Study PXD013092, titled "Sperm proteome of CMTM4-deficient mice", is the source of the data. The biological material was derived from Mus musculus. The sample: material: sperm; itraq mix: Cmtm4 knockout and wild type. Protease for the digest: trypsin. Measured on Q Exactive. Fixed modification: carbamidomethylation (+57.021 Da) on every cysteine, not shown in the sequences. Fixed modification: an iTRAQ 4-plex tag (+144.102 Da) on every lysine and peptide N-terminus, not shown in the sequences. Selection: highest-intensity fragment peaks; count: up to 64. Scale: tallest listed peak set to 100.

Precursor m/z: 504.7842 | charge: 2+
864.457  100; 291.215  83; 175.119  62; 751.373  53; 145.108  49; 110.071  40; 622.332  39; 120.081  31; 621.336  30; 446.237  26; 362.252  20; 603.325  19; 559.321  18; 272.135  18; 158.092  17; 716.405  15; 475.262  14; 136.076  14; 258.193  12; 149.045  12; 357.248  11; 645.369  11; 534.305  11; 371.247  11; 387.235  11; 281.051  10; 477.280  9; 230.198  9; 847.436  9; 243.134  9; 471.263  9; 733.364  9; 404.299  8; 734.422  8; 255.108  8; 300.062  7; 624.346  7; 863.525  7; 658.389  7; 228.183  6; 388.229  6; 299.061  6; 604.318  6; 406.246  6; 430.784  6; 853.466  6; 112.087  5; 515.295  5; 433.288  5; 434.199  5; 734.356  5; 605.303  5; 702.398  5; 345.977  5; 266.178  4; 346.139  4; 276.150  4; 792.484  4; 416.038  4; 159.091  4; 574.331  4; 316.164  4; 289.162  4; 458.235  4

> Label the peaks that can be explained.
y(1) 175.12; y(2) 289.16; y(3) 388.23; y(4) 475.26; y(5) 622.33; y(6) 751.37; b(1) 258.19; b(2) 387.24; b(3) 534.31; b(4) 621.34; y(1)-NH3 158.09; y(2)-NH3 272.14; y(4)-NH3 458.24; y(5)-H2O 604.32; y(5)-NH3 605.30; y(6)-H2O 733.36; b(4)-H2O 603.33; b(5)-H2O 702.40; a(1) 230.20; imm. R-NH3 112.09; imm. F 120.08; intact tag 145.11

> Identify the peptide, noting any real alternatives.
{"LEFSVNR": "99%"}

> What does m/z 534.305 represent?
You are looking at b(3) at m/z 534.305, which corresponds to the first 3 residues (LEF), charge 1+.

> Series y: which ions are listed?
y1, y2, y3, y4, y5 and y6.

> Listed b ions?
b1, b2, b3 and b4.

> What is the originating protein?
NIF3-like protein 1 (Nif3l1, Q9EQ80), residues 168 to 174; number of other genes with the same peptide: 1.